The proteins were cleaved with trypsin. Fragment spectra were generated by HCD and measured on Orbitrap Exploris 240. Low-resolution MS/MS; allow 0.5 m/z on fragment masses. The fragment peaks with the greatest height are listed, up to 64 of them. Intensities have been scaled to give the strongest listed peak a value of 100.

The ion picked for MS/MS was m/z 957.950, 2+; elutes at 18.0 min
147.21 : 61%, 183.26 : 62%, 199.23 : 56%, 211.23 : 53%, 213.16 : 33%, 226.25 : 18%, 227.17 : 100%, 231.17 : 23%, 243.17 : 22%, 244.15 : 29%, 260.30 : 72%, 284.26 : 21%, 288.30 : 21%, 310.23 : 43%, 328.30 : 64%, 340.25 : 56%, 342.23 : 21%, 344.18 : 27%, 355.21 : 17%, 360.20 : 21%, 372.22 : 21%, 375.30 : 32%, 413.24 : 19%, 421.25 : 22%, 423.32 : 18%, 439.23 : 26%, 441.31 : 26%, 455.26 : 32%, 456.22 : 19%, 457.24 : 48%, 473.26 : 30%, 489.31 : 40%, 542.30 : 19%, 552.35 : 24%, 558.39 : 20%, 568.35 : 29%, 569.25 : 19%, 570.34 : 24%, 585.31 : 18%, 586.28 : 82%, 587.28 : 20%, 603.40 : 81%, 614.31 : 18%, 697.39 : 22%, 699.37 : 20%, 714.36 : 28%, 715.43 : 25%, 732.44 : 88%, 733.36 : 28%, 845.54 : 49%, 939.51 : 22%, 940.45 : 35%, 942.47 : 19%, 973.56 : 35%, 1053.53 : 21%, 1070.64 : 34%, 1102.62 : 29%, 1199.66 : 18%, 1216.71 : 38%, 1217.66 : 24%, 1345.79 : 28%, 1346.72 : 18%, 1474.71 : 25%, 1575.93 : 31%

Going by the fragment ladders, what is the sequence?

Since the precursor at m/z 957.950 has charge 2+, its neutral mass is 1913.885 Da.

y series read C-terminus first; origin at water plus a proton (19.018):
y1 147.21: +128.19 = K/Q
y2 260.30: +113.09 = L/I
y3 375.30: +115.00 = D
y4 489.31: +114.01 = N
y5 603.40: +114.09 = N
y6 732.44: +129.04 = E
y7 845.54: +113.10 = L/I
y8 973.56: +128.02 = K/Q
y9 1102.62: +129.06 = E
y10 1216.71: +114.09 = N
y11 1345.79: +129.08 = E
y12 1474.71: +128.92 = E
y13 1575.93: +101.22 = T
Delta (MH+ - last y): 338.96 = residues not identified by this step

b ladder from the N-terminus, baseline proton = 1.007:
b2 211.23: +210.22 = possibly L/I + P (order not shown)
b3 340.25: +129.02 = E
b4 441.31: +101.06 = T
b5 570.34: +129.03 = E
b6 699.37: +129.03 = E
b8 942.47: +243.10 = possibly D + K/Q, or E + N, or G + W, or R + S (order not shown)
b9 1070.64: +128.17 = K/Q

These steps get as far as <gap 210.22>ETEENE(K/Q)LENNDL(K/Q), leaving the gaps open. I and L are not distinguished.

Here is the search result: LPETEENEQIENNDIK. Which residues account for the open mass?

LP weighs 210.137, for the gap of 210.22.
The peptide's calculated mass is 1913.885 Da.

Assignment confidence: 0.99
Fragment assignments:
ion	m/z
y6	732.44
y5	603.40
y2	260.30
a2	183.26
y1	147.21
b3	340.25
b2	211.23
y7	845.54
y4	489.31
y10	1216.71
y8	973.56
b9	1070.64
y3	375.30
y13	1575.93
y9	1102.62
y11	1345.79
y6-H2O	714.36
y6+i	733.36
b4	441.31
y12	1474.71
b5-H2O	552.35
b5	570.34
y10+i	1217.66
y2-NH3	243.17
b9-NH3	1053.53
b6	699.37
b8	942.47
a4	413.24
a5	542.30
y10-NH3	1199.66
b4-H2O	423.32
y5-H2O	585.31
y11+i	1346.72